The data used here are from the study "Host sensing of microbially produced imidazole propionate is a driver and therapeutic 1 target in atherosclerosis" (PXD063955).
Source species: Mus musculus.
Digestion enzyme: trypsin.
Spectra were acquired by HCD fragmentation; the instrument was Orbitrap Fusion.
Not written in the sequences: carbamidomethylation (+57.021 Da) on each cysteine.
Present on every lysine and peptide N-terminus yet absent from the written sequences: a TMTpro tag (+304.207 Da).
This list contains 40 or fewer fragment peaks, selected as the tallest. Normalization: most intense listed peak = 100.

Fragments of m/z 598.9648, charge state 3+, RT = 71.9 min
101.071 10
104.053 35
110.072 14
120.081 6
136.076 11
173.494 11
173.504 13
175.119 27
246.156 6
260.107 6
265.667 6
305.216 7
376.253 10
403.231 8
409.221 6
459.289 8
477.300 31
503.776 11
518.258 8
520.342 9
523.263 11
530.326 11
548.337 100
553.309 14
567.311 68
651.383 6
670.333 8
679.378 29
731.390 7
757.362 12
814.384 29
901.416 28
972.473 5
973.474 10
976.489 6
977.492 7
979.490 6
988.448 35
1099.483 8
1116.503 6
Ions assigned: 101.071 [imm Q], 104.053 [imm M], 120.081 [imm F], 136.076 [imm Y], 175.119 [y_1], 246.156 [y_2], 260.107 [internal MQ], 305.216 [cleaved tag], 376.253 [b_1], 409.221 [y_3], 459.289 [b_2-H2O], 477.300 [b_2], 520.342 [a_3], 523.263 [y_4], 530.326 [b_3-H2O], 548.337 [b_3], 651.383 [a_4], 670.333 [y_5], 679.378 [b_4], 757.362 [y_6], 814.384 [y_7], 901.416 [y_8], 988.448 [y_9], 1099.483 [y_10-NH3], 1116.503 [y_10]
Best candidate: ATAMQSSGSFNYAR
P(correct): 99%
Intensity explained: 70%
From protein: Palladin (Palld, Q9ET54)
Protein positions: 736-749
Taxon: Mus musculus
Observed mass: 1793.873 Da